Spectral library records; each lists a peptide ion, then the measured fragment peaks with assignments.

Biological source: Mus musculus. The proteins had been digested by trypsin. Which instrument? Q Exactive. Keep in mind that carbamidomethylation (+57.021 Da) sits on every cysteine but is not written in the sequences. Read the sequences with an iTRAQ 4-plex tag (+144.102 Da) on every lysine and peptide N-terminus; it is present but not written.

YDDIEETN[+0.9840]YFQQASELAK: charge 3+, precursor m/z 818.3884
101.071 6 Imm-Q
102.055 7 Imm-E
110.071 5
120.081 44 Imm-F
129.066 4
136.076 54 Imm-Y
145.109 12 whole tag
165.102 6
172.108 3 internal-QA-28
175.119 3
195.076 5
199.071 5 internal-TN[+0.9840]-18
200.103 3 internal-QA
213.087 4
217.082 10 internal-TN[+0.9840]
228.182 4
239.114 6
240.098 11
241.082 4 internal-EE-18
251.102 4
257.124 5 internal-QQ
259.092 3 internal-EE
270.108 6
276.134 13 internal-FQ
283.144 7
291.214 62 y1
308.173 6 b1
311.136 5
362.252 54 y2
380.153 3
387.167 3
398.167 3
423.199 15 b2
475.336 30 y3
490.282 5
496.720 4
536.223 4
538.227 100 b3
554.234 3
561.318 8
586.368 5 y4-18
604.379 13 y4
623.317 5 a4
651.311 46 b4
691.411 34 y5
744.438 4 y6-18
752.358 3 a5
762.448 28 y6
778.349 3
780.353 48 b5
872.495 4 y7-18
873.481 9 y7-17
881.403 3 a6
890.506 9 y7
909.396 28 b6
992.434 6 b7-18
1001.539 7 y8-17
1010.443 5 b7
1018.571 4 y8
1107.460 10 b8-18
1124.474 4
1125.470 56 b8
1260.537 4 a9
1288.533 7 b9
Conf.: almost certain

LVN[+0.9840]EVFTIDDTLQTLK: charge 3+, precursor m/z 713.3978
110.071 8
120.081 64 Imm-F
136.076 38
145.108 17 whole tag
159.092 6
175.108 7
175.119 8
187.144 20 internal-TI-28
190.053 16
199.071 8 internal-DT-18
212.103 7
215.139 10 internal-TI
217.082 6 internal-DT
219.149 11
229.118 9 internal-EV
231.113 12 internal-FT-18
242.150 7 internal-LQ
249.123 6 internal-FT
258.193 16 b1
262.140 9
291.215 100 y1
308.201 7 y4-18^2
314.098 10 internal-DDT-18
332.108 9 internal-DDT
344.145 7 internal-VN[+0.9840]E
357.262 19 b2
388.132 29
388.268 8
404.299 48 y2
427.182 6
459.205 50
465.756 7
472.289 44 b3
474.761 7
477.295 6
487.201 31
505.347 49 y3
508.301 6
573.337 6 a4
598.367 10
601.332 67 b4
615.395 14 y4-18
616.379 35 y4-17
633.406 26 y4
672.411 7
682.389 6 b5-18
700.400 67 b5
746.490 14 y5
784.469 7
814.459 6
832.472 7
845.390 10
846.393 19
847.469 27 b6
930.506 34 b7-18
944.552 8 y7-18
948.517 18 b7
962.564 6 y7
993.572 8
1009.458 8
1010.461 14
1059.582 6 y8-18
1077.592 12 y8
1172.649 8
Conf.: almost certain

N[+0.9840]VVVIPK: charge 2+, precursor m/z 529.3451
110.071 3
120.081 1
136.076 2
145.108 8 whole tag
145.113 3
158.093 2
163.119 3
163.124 2
169.097 2
171.149 2 internal-VV-28
175.119 9
188.150 3
188.156 2
199.144 5 internal-VV
202.130 2
215.103 2
215.139 3
228.181 2
230.198 2
255.145 7
258.193 4
259.153 2
260.137 19 b1
268.166 1
287.220 4
291.215 15 y1
298.212 4 internal-VVV
301.200 2
314.171 8
315.215 12
331.210 3 a2
358.223 2
359.205 18 b2
370.257 2 y2-18
385.245 1
386.265 2
387.266 3
388.268 100 y2
400.304 18
412.268 1
413.240 5
428.299 21
430.278 4 a3
458.273 22 b3
483.342 3 y3-18
485.321 6
501.352 13 y3
511.336 18
540.328 1
556.353 1
557.342 20 b4
600.421 3 y4
654.371 2
670.427 6 b5
699.491 4 y5
707.348 1
798.559 3 y6
826.354 3
851.453 1
882.485 1
912.488 3
913.382 8
913.585 3
915.526 1
Conf.: almost certain

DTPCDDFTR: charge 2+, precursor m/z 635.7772
110.071 45
120.081 25 Imm-F
133.043 9 Imm-C(cam)
136.076 13
145.109 47 whole tag
158.092 19 y1-17
163.118 21
175.119 73 y1
188.150 56
216.146 14
228.182 11
230.077 10
258.091 12 internal-PC
259.140 23 y2-17
260.136 94 b1
276.166 13 y2
282.168 10
291.215 100
333.189 20 a2
343.174 12 b2-18
348.236 10
361.184 26 b2
373.117 14 internal-PCD
378.247 11
391.091 13 internal-CDD
395.252 9
405.258 22
407.170 11
414.210 11
422.256 15
423.235 89 y3
454.278 30
478.208 14
488.144 34 internal-PCDD
497.250 10
523.310 24
538.262 59 y4
561.245 12
565.311 21
579.257 9
585.319 12
605.372 9
626.773 9 precursor-18^2
653.287 14 y5
688.463 11
697.363 11
733.299 13 b5
743.388 15
795.428 11
813.319 20 y6
815.370 19
848.321 23 b6
856.474 15
879.364 13
880.367 15
891.470 9
892.475 19
893.342 9 y7-17
910.372 89 y7
967.393 31
1011.420 35 y8
1109.439 10
1126.445 38
1128.674 37
Conf.: almost certain